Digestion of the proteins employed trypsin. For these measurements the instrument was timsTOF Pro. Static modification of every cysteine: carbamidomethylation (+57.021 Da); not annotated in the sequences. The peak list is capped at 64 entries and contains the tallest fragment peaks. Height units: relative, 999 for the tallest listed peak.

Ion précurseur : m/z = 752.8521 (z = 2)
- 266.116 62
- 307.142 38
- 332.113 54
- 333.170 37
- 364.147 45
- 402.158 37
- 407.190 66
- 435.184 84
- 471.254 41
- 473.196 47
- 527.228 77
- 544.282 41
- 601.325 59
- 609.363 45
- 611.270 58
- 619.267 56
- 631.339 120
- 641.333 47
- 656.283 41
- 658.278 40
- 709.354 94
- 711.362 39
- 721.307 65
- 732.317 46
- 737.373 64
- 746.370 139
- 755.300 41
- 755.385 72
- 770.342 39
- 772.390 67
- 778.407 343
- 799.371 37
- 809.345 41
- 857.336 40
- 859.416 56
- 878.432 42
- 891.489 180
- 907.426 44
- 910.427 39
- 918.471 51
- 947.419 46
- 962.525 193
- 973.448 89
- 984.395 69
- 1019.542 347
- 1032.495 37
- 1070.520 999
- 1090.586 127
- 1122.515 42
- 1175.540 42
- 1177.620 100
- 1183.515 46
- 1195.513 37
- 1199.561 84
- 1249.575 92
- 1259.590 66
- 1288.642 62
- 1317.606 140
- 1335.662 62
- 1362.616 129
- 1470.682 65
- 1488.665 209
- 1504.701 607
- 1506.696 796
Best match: AAYEPNSIDGGWPK (confidence 90%)
Mods: none
Chemical formula: C68H97N17O22
Calculated mass: 1503.6994 Da
Mass error: -6.5 ppm
Marked peaks:
544.282,y5
772.390,y7
859.416,y8
973.448,y9
1070.520,y10
1199.561,y11
1362.616,y12
435.184,b4
407.190,a4
364.147,int AYE